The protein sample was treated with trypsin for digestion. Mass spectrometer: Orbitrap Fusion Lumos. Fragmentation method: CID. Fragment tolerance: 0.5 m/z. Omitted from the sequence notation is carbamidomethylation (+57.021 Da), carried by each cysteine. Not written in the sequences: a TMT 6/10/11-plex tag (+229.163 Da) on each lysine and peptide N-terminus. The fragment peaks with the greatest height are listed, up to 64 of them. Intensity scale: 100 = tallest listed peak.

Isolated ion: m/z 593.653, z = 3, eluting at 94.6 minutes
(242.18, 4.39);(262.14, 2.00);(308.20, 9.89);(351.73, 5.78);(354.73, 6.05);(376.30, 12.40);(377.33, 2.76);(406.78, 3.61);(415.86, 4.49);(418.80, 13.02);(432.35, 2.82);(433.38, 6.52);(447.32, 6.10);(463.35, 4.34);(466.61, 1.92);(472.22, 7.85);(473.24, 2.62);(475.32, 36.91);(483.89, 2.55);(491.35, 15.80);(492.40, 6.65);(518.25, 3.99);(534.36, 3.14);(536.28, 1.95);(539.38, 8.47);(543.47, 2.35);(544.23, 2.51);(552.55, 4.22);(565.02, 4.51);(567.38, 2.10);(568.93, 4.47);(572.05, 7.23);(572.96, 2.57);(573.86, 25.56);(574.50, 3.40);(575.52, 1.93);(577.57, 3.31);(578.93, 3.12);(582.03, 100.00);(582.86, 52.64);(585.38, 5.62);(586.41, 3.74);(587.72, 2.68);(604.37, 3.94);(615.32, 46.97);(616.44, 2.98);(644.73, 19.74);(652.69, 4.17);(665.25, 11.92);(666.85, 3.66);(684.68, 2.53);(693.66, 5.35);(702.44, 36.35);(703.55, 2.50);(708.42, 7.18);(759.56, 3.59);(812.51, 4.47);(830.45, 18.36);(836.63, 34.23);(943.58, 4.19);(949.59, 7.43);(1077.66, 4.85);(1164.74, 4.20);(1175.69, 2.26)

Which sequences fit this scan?
DMEPQLAEM[Oxidation]IK (prob. 95%)

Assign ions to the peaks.
y6 2+	475.32
b10 2+ or b4	702.44
y5	836.63
b5	830.45
y5 2+	418.80
y1	376.30
y7 2+	539.38
y6	949.59
y7	1077.66
b5 2+	415.86
b6	943.58
b5-H2O 2+	406.78
y1 isotope	377.33